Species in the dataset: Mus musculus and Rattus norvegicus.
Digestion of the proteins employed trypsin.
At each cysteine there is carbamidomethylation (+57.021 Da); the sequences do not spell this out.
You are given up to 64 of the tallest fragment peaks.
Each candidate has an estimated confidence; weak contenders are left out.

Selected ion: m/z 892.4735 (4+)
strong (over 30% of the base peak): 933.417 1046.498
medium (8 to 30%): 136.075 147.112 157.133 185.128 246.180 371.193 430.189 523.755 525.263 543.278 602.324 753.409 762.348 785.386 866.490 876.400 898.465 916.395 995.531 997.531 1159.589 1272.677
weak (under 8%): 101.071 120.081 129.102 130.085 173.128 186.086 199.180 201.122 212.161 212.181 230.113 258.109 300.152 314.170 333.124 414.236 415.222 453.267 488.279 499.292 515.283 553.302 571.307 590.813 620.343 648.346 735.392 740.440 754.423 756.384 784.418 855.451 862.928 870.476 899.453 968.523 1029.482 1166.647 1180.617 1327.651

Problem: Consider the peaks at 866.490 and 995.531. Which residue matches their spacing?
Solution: The gap equals 129.041 and corresponds to glutamate (E), which has a residue mass of 129.043.

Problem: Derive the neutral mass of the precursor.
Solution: In daltons, 3565.865, from (m/z − 1.00728) × 4.

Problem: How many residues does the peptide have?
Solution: 34 amino acid residues.

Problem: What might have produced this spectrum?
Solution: LAETGAPLLEQGM[Oxidation]IVGQLSLADALIIGNCNNQVK
Confidence: 99%

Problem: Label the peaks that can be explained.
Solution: y8 (933.42); y9 (1046.50); b6 (543.28); y7 (876.40); b2 (185.13); y10 (1159.59); b9 (866.49); b8 (753.41); y8-NH3 (916.40); b6-H2O (525.26); y5 (602.32); y1 (147.11); y6 (762.35); a2 (157.13); y2 (246.18); y11 (1272.68); y9^2 (523.76); b10 (995.53); y7-NH3^2 (430.19); internal LEQ (371.19); internal LAD (300.15); b13 (1327.65); y14-H2O^2 (756.38); b3 (314.17); internal EQ (258.11); a6 (515.28); y9-NH3 (1029.48); b8 iso1 (754.42); y1-NH3 (130.09); b4 (415.22); y1-H2O (129.10); internal PLLE (453.27); internal TGA (230.11); internal LS-CO (173.13); internal LS (201.12); b12 (1180.62); y4 (488.28); b8-H2O (735.39); immonium Q (101.07); internal QGM[Oxidation] (333.12); internal QG (186.09)